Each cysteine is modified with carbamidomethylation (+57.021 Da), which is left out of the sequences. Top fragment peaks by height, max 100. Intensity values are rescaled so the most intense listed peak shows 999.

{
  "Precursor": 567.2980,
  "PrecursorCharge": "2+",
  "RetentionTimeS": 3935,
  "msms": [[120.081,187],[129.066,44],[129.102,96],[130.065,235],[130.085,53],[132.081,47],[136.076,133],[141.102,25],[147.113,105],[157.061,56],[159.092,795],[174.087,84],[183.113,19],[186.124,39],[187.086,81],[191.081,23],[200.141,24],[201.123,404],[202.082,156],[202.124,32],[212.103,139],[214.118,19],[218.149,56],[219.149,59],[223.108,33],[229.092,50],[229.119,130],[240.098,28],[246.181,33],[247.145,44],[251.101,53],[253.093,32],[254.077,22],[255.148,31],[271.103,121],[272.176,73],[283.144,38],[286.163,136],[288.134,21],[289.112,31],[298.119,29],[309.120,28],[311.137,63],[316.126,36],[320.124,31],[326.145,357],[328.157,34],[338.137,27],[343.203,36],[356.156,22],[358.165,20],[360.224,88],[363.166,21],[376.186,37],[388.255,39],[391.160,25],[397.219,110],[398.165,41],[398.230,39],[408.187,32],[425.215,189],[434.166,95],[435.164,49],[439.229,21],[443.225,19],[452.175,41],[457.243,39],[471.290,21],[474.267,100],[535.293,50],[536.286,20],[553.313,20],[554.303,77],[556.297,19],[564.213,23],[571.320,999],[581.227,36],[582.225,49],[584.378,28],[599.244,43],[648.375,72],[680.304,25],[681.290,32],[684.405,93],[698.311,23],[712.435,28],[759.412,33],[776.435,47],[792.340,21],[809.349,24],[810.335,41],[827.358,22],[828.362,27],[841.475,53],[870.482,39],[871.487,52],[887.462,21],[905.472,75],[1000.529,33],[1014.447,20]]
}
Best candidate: DLEQLM[Oxidation]GIAK (highly likely)
Formula: C48H84N12O17S | Calculated monoisotopic mass: 1132.5798 Da | Precursor mass error: +1.4 ppm | Explained intensity: 18% | Cleavages seen: 7 of 9 | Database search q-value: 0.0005 | Measured neutral mass: 1132.581 Da | Stretches of unproven order: D1-L2, G7-I8
Annotated peaks:
ion	m/z
y1-H2O	129.102
y1-NH3	130.085
y1	147.113
y2-H2O	200.141
a2	201.123
y2	218.149
b2	229.119
b3	358.165
y4	388.255
y5-CH4SO	471.290
y5	535.293
y6-CH4SO	584.378
y6	648.375
y7-CH4SO	712.435
y7-NH3	759.412
y7	776.435
y8-CH4SO	841.475
y8-H2O	887.462
y8	905.472
Probable co-eluting peptide: NSSYFVEWIPNNVK [z=3] - b2 202.082, y2 246.181, b3 289.112, y3 360.224, b4 452.175, y4 474.267, y5 571.320, b5 599.244, y6 684.405, b6 698.311, b7 827.358, y7 870.482

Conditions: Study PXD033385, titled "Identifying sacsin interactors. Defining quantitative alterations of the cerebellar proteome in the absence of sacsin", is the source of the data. Species in the dataset: Homo sapiens and Mus musculus. Conditions of this sample: strain: C57BL/6; material: cerebellum; genotype: wild type; extract: whole tissue lysate (8 M urea); method: Orbitrap Exploris 480. The digest was prepared with trypsin. The fragments were produced by HCD.